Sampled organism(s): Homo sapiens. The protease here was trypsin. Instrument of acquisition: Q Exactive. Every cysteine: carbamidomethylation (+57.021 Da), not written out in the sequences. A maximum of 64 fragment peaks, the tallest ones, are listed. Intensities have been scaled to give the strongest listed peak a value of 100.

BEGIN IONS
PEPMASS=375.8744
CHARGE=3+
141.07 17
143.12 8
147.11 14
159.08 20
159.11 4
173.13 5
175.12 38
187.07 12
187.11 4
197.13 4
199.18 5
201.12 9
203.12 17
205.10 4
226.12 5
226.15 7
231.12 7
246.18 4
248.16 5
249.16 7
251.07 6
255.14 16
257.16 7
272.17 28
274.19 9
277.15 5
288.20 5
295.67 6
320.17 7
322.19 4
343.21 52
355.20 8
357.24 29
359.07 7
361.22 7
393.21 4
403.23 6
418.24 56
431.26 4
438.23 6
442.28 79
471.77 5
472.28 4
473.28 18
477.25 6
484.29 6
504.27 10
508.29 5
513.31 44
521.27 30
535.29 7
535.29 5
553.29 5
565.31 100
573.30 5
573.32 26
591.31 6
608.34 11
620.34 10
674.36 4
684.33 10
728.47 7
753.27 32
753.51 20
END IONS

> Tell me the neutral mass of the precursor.
It is 1124.601 Da, since (m/z − 1.00728) × 3 gives that value.

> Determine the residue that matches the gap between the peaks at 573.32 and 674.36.
For a gap of 101.04, the match is threonine (T), with residue mass 101.05.

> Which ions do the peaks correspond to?
175.12 y1
226.15 b2
255.14 y2-NH3
272.17 y2
277.15 b5++
343.21 y3
355.20 b3
442.28 y4
535.29 b5-H2O
553.29 b5
573.32 y5
674.36 y6
684.33 b6

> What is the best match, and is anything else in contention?
- PKEPTMVAPR: 99%

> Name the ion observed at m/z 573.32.
The signal at m/z 573.32 is annotated y5: the last 5 residues (MVAPR), charge 1+.

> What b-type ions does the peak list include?
b2, b3, b5 and b6.

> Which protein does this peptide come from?
Inverted formin-2 (INF2, Q27J81), residues 613 to 622.